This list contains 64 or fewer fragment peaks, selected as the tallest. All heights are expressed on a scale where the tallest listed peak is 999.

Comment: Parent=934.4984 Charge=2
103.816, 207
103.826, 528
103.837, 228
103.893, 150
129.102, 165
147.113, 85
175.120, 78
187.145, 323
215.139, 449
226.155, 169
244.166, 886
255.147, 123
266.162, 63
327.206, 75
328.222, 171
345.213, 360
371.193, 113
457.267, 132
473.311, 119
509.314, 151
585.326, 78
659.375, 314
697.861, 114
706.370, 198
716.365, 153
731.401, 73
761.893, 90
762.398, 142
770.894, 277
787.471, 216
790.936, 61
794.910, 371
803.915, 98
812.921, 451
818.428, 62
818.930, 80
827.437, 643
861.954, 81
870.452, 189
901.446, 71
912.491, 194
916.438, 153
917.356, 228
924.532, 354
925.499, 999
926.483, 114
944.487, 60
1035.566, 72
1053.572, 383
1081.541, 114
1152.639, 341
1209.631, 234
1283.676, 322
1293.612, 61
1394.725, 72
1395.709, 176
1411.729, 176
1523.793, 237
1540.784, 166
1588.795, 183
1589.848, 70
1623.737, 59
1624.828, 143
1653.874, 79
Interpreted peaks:
y1	147.113
y2	244.166
y3	345.213
y4	473.311
y6	659.375
y7	787.471
y8	924.532
y9	1053.572
y10	1152.639
y11	1283.676
y12	1411.729
y12++	706.370
y13	1540.784
y13++	770.894
y14	1653.874
y14++	827.437
b2	215.139
b3	328.222
b4	457.267
b5	585.326
b6	716.365
b8	944.487
b9	1081.541
b10	1209.631
b12	1395.709
b13	1523.793
b13++	762.398
b14	1624.828
b14++	812.921
y1-H2O	129.102
y2-H2O	226.155
y3-H2O	327.206
y9-H2O	1035.566
y12-NH3	1394.725
y12-NH3++	697.861
y13-H2O++	761.893
y14-H2O++	818.428
y14-NH3++	818.930
b14-H2O++	803.915
a2	187.145
parent-H2O++	925.499
int(HK)	266.162
int(IEQ)	371.193
Likeliest peptide: TIIEQMVEHKGEKTPK
Match probability: 0.90
Mods: none
Chemical formula: C81H138N22O26S
Calculated monoisotopic mass: 1866.9873 Da
Mass error: -2.7 ppm
Matched intensity: 75%
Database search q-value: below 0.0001
Organism: Methanococcus maripaludis
Residues the ladder does not order: T1-I2, G11-E12

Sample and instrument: The study's record names Nitratidesulfovibrio vulgaris str. Hildenborough and Methanococcus maripaludis S2. Sample conditions: treatment: monoculture; material: whole cells; medium: CCMA medium, anaerobic, 37 °C; time: stationary phase. Enzyme: trypsin. The instrument was Orbitrap Exploris 480, and the fragmentation method was HCD.